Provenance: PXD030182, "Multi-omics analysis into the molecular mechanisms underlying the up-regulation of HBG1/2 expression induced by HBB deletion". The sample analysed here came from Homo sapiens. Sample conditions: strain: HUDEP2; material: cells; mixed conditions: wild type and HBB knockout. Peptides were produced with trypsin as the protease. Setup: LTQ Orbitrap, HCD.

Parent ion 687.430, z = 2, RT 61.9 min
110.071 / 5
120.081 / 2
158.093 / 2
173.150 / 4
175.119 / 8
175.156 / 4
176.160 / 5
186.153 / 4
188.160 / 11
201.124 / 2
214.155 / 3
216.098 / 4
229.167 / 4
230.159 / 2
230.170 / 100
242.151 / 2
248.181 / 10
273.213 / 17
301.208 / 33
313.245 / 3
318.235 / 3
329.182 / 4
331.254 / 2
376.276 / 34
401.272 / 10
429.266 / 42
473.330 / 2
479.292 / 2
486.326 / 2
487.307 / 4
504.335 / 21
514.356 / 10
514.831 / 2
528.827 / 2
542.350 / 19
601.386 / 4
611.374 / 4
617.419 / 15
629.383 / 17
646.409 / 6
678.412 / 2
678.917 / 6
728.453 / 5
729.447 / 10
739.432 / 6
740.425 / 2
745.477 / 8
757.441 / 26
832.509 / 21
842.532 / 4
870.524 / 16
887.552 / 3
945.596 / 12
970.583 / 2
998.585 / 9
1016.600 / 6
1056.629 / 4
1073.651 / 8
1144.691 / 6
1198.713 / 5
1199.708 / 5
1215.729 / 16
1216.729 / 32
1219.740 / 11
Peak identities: 376.276 -> y1 +K[TMT6plex], 504.335 -> y2 +Q, 617.419 -> y3 +L, 745.477 -> y4 +Q, 832.509 -> y5 +S, 945.596 -> y6 +L, 1073.651 -> y7 +Q, 301.208 -> b1 +[TMT6plex]-A, 429.266 -> b2 +Q, 542.350 -> b3 +L, 629.383 -> b4 +S, 757.441 -> b5 +Q, 870.524 -> b6 +L, 998.585 -> b7 +Q, 486.326 -> y2-H2O, 487.307 -> y2-NH3, 728.453 -> y4-NH3, 1056.629 -> y7-NH3, 611.374 -> b4-H2O, 739.432 -> b5-H2O, 273.213 -> a1, 401.272 -> a2, 514.356 -> a3, 601.386 -> a4, 729.447 -> a5, 842.532 -> a6, 970.583 -> a7, 678.917 -> prec-NH3²⁺, 201.124 -> int LS, 214.155 -> int QL-CO, 216.098 -> int SQ, 242.151 -> int QL, 329.182 -> int QLS, 230.170 -> tag ion
Proposed sequence: [TMT6plex]-AQLSQLQK[TMT6plex], high, 99%
Molecular formula: C55[13C]8H110N14[15N]2O17 | Theoretical neutral mass: 1372.8444 Da | Cleavages seen: 7 of 7 | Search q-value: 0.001 | Species: Homo sapiens | Neutral mass: 1372.845 Da | Specificity: one end was not made by the enzyme | Stretches of unproven order: none